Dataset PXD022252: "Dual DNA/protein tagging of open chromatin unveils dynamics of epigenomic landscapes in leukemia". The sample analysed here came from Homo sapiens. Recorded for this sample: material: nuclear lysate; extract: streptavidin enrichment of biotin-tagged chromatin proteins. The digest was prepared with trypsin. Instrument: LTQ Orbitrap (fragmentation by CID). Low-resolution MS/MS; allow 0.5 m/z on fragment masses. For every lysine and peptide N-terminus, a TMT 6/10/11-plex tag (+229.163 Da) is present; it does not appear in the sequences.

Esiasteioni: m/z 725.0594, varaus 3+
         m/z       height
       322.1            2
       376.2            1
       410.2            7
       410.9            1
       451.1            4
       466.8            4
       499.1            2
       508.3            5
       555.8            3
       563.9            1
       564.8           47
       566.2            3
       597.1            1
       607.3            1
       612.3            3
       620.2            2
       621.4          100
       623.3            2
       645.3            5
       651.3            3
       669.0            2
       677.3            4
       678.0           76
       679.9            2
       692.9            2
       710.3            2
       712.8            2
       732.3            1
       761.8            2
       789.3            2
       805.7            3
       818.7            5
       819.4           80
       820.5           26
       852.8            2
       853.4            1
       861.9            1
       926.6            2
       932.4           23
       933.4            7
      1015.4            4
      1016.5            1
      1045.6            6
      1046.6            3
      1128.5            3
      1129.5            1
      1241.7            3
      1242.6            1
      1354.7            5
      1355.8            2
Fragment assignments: 621.4 is b10++ | 819.4 is y7+ | 678.0 is b11++ | 564.8 is b9++ | 820.5 is y7+ M+1 | 932.4 is y8+ | 933.4 is y8+ M+1 | 410.2 is y7++ | 1045.6 is y9+ | 1354.7 is b11+ | 645.3 is b4+ | 466.8 is y8++ | 1015.4 is b8+ | 451.1 is y3+ | 612.3 is b10-H2O++ | 1046.6 is y9+ M+1 | 1128.5 is b9+ | 555.8 is b9-H2O++ | 651.3 is y5+ | 1241.7 is b10+ | 692.9 is y12++ | 789.3 is b6+ | 1355.8 is b11+ M+1 | 1242.6 is b10+ M+1 | 1016.5 is b8+ M+1 | 1129.5 is b9+ M+1
Best hit: TQDASGPELILPASIEFR (prob. 0.99)
Formula: C94[13C]4H158N23[15N]O31
Monoisotopic mass: 2172.1629 Da
Mass error: -3.0 ppm
Bond coverage: 8 of 17
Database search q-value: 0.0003
From protein: Afadin (AFDN, P55196)
Organism: Homo sapiens